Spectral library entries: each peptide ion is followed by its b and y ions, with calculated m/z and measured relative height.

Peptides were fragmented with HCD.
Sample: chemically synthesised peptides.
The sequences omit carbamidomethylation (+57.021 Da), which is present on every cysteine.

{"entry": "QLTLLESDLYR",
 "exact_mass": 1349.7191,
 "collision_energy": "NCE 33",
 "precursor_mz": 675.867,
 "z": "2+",
 "mz": [175.119,242.150,327.166,338.182,343.198,448.230,451.266,456.282,566.293,653.325,782.368,895.452,1008.536,1109.584,1222.668],
 "RelativeIntensity": [180,214,19,51,126,13,279,24,59,425,808,852,443,1000,76],
 "label": ["y1","b2","y5 2+","y2","b3","y7 2+","y3","b4","y4","y5","y6","y7","y8","y9","y10"]}

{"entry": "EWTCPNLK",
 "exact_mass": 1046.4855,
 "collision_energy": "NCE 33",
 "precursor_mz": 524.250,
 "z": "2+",
 "mz": [147.113,260.197,316.129,316.165,366.689,374.240,417.177,471.293,631.323,732.371,918.450],
 "RelativeIntensity": [82,95,25,32,20,85,5,1000,281,520,13],
 "label": ["y1","y2","b2","y5 2+","y6 2+","y3","b3","y4","y5","y6","y7"]}

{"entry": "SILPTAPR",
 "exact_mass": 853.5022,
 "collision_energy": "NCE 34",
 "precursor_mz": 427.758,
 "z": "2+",
 "mz": [175.119,201.123,271.158,272.172,314.207,327.700,343.209,444.257,541.309,654.393],
 "RelativeIntensity": [53,403,339,68,14,10,95,284,1000,240],
 "label": ["y1","b2","y5 2+","y2","b3","y6 2+","y3","y4","y5","y6"]}

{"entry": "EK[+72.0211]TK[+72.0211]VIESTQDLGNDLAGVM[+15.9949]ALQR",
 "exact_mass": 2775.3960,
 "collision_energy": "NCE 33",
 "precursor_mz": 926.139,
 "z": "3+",
 "mz": [175.119,303.178,330.166,416.262,486.766,487.299,631.330,634.334,730.398,733.403,790.424,843.482,861.461,958.478,972.525,974.545,1089.572,1260.636,1301.649,1488.748],
 "RelativeIntensity": [709,358,323,116,85,260,288,397,574,177,1000,390,932,285,134,331,231,346,137,151],
 "label": ["y1","y2","b2","y3","b7 2+","y4","b4","y5","b5","y6","y7","b6","y8","b16 2+","b7","y9","y10","y12","b23 2+","y14"]}

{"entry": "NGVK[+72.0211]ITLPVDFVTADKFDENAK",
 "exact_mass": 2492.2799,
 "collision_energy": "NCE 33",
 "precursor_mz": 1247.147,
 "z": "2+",
 "mz": [147.113,218.150,271.140,332.193,461.235,576.262,723.331,764.424,848.415,851.426,955.481,966.453,1037.490,1138.537,1237.606,1384.674,1499.701,1695.822,1808.906,1909.954],
 "RelativeIntensity": [120,177,58,207,346,262,337,45,111,984,46,420,383,632,227,340,199,1000,55,113],
 "label": ["y1","y2","b3","y3","y4","y5","y6","b14 2+","y15 2+","y7","y17 2+","y8","y9","y10","y11","y12","y13","y15","y16","y17"]}

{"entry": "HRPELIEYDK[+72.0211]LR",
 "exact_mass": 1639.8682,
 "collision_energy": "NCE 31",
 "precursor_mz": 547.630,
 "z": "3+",
 "mz": [175.119,260.635,288.203,294.167,302.177,317.177,373.719,383.708,438.240,488.319,520.263,561.314,577.285,603.346,633.347,674.361,752.412,766.409,895.452,1008.536,1153.564],
 "RelativeIntensity": [717,139,317,187,85,495,378,117,387,691,202,82,307,201,1000,31,133,307,425,68,28],
 "label": ["y1","b4 2+","y2","b2","y4 2+","b5 2+","b6 2+","y5 2+","b7 2+","y3","b4","y8 2+","b9 2+","y4","b5","y10 2+","y11 2+","y5","y6","y7","b9"]}

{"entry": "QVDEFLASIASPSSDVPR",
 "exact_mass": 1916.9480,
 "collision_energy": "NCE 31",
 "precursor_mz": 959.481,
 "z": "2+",
 "mz": [175.119,228.134,272.172,343.161,371.240,472.204,486.267,558.288,573.299,619.272,650.349,660.331,732.356,757.384,803.393,844.416,890.425,915.453,1003.509,1028.537,1115.569,1161.579,1186.606,1299.690,1446.759,1575.801,1690.828],
 "RelativeIntensity": [363,388,417,171,432,257,13,23,161,254,15,55,61,443,87,333,8,1000,78,277,788,81,667,216,101,42,82],
 "label": ["y1","b2","y2","b3","y3","b4","y4","y11 2+","y5","b5","y13 2+","y6","b6","y7","b7","y8","b8","y9","b9","y10","y11","b11","y12","y13","y14","y15","y16"]}

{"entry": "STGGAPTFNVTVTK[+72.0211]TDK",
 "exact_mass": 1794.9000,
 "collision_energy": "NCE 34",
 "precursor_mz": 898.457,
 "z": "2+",
 "mz": [147.113,189.087,262.140,303.130,363.187,374.167,563.304,664.351,711.877,763.420,864.467,963.536,1077.579,1224.647,1325.695,1422.747,1493.785,1607.828],
 "RelativeIntensity": [100,103,89,207,218,155,246,678,374,252,838,270,464,447,256,1000,55,46],
 "label": ["y1","b2","y2","b4","y3","b5","y4","y5","y12 2+","y6","y7","y8","y9","y10","y11","y12","y13","y15"]}

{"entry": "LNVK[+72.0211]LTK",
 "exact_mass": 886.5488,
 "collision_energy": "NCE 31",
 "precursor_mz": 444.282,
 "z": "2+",
 "mz": [147.113,228.134,248.160,281.184,327.203,330.718,361.245,387.740,527.319,561.361,640.403,660.429,774.472],
 "RelativeIntensity": [390,801,353,7,144,58,406,20,104,656,24,1000,973],
 "label": ["y1","b2","y2","y4 2+","b3","y5 2+","y3","y6 2+","b4","y4","b5","y5","y6"]}

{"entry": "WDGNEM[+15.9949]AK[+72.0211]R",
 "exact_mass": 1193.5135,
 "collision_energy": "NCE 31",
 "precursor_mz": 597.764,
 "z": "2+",
 "mz": [175.119,297.157,302.114,359.135,375.235,446.272,447.211,593.308,722.350,820.293,836.393,893.415,1008.441,1020.409],
 "RelativeIntensity": [1000,70,240,37,462,668,43,321,313,19,192,819,885,9],
 "label": ["y1","y4 2+","b2","b3","y2","y3","y7 2+","y4","y5","b7","y6","y7","y8","b8"]}

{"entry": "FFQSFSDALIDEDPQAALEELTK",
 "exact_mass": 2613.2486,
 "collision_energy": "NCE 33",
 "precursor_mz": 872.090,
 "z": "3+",
 "mz": [147.113,248.160,295.144,361.245,366.711,423.203,490.287,501.777,510.235,550.303,607.817,619.330,657.303,732.414,744.335,803.451,859.362,874.488,930.399,1002.547,1043.483,1099.599,1156.567,1214.626,1271.594,1343.669,1458.696,1515.664,1571.780],
 "RelativeIntensity": [124,248,152,172,6,148,216,7,70,479,8,285,42,357,37,506,96,660,202,180,153,1000,31,178,9,73,240,9,40],
 "label": ["y1","y2","b2","y3","y6 2+","b3","y4","y9 2+","b4","y10 2+","y11 2+","y5","b5","y6","b6","y7","b7","y8","b8","y9","b9","y10","b10","y11","b11","y12","y13","b13","y14"]}

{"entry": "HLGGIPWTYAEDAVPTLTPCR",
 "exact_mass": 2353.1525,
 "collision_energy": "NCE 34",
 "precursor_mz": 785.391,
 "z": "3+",
 "mz": [175.119,216.605,251.150,308.172,335.150,365.193,381.208,422.721,431.732,432.202,472.255,478.277,513.264,533.250,548.782,575.330,613.304,646.334,670.817,706.336,747.382,761.409,844.435,862.457,943.503,1014.540,1025.520,1096.557,1129.567,1225.600,1258.610,1329.647,1340.627,1411.664,1492.710,1510.733],
 "RelativeIntensity": [35,3,36,7,3,35,5,106,20,95,4,218,10,74,38,16,10,96,4,7,99,70,1000,112,66,37,69,38,38,14,25,15,47,101,8,48],
 "label": ["y1","y3 2+","b2","b3","y2","b4","b7 2+","y7 2+","b8 2+","y3","y8 2+","b5","b9 2+","y4","b10 2+","b6","b11 2+","y5","b12 2+","b13 2+","y6","b7","y7","b8","y8","y9","b9","b10","y10","b11","y11","y12","b12","b13","y13","b14"]}